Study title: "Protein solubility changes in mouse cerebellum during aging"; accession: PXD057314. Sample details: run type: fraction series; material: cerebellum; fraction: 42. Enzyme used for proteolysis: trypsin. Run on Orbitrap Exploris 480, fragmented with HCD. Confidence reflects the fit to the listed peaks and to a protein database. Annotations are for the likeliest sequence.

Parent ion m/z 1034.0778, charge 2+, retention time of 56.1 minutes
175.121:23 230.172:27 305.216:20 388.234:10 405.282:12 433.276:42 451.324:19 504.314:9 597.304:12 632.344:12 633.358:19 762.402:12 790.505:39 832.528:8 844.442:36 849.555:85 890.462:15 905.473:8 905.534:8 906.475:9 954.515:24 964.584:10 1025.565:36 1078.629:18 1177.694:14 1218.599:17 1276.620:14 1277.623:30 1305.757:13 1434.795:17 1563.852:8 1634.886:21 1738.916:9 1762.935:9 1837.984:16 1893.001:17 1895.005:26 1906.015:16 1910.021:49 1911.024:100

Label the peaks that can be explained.
175.121	y1
849.555	y4
964.584	y5
1078.629	y6
1177.694	y7
1305.757	y8
1434.795	y9
1563.852	y10
1634.886	y11
433.276	b1
504.314	b2
633.358	b3
762.402	b4
890.462	b5
1218.599	b8
832.528	y4-NH3
405.282	a1
1025.565	p-NH3²⁺
305.216	intact tag

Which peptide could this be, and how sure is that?
1) [TMTpro]-QAEEQVNDLK[TMTpro]ER, probability 99%
Apparently also in the isolation window: [TMTpro]-SQQQEQQDPLEK[TMTpro], charge 2, m/z 1033.56; its peaks: y1 451.324, y4 790.505, b5 905.473, y5 905.534, b8 1276.620